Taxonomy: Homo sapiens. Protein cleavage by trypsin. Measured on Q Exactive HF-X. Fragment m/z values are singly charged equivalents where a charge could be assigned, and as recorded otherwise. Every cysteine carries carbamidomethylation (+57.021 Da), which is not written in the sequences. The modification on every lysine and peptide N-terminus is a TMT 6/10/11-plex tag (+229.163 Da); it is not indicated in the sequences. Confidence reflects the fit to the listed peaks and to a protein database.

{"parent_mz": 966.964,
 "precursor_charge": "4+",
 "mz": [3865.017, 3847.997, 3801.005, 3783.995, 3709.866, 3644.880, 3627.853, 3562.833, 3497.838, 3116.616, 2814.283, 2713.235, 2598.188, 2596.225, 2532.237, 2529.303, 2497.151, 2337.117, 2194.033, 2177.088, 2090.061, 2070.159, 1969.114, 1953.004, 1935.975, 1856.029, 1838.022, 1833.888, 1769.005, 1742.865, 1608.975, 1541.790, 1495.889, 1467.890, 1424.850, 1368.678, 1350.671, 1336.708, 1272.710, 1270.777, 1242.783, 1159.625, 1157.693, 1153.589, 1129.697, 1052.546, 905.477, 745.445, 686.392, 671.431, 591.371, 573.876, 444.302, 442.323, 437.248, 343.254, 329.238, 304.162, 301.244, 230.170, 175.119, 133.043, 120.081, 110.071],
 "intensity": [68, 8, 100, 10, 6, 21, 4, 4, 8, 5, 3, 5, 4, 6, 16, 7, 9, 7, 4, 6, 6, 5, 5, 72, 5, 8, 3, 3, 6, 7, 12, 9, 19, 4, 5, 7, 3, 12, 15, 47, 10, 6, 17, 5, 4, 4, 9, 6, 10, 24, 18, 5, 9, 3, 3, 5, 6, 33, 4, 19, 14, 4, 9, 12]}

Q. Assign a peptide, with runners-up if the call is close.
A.
#1 ITFPGCFTNTCCSHPLSNPAELEESDALGVRR (secure, 99%)

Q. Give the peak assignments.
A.
- y1, 175.119
- y6, 671.431
- y8 2+, 437.248
- y14, 1541.790
- y16, 1742.865
- y18, 1953.004
- y19, 2090.061
- y20, 2177.088
- y21, 2337.117
- y22, 2497.151
- y23, 2598.188
- b1, 343.254
- b2, 444.302
- b3, 591.371
- b5, 745.445
- b6, 905.477
- b7, 1052.546
- b8, 1153.589
- b10, 1368.678
- y18-NH3, 1935.975
- b10-H2O, 1350.671
- immonium H, 110.071
- immonium F, 120.081
- immonium C(cam), 133.043
- cleaved tag, 230.170